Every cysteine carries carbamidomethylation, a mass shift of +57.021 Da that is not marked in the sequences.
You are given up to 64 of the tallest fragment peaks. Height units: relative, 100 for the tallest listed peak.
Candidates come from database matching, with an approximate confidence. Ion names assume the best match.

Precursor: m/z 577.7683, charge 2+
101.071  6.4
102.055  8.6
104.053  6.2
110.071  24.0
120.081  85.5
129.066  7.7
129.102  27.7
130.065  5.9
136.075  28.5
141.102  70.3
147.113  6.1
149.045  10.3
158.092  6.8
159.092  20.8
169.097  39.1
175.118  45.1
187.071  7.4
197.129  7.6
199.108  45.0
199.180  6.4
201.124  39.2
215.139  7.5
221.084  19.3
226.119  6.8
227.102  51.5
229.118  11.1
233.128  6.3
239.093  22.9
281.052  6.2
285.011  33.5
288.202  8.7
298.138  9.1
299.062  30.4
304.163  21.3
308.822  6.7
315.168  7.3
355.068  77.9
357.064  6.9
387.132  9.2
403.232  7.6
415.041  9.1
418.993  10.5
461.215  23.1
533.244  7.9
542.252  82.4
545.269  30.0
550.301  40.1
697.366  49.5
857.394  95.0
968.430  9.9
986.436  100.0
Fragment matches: 102.06 is Imm-E, 120.08 is Imm-F, 141.10 is a2, 158.09 is y1-NH3, 169.10 is b2, 175.12 is y1, 199.11 is PE-CO internal, 201.12 is VE-CO internal, 227.10 is PE internal, 229.12 is VE internal, 298.14 is b3, 304.16 is y2, 387.13 is PEC internal, 403.23 is y3, 533.24 is y8-H2O^2, 542.25 is y8^2, 550.30 is y4, 697.37 is y5, 857.39 is y6, 968.43 is y7-H2O, 986.44 is y7
Sequences that fit:
1. APECFFVER (firm)
Precursor mass error: -0.5 ppm; Share of listed intensity explained: 64%; Bonds covered: 8 of 8; Precursor neutral mass: 1153.522 Da

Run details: Protease for the digest: trypsin. Which instrument and fragmentation? Q Exactive HF and HCD.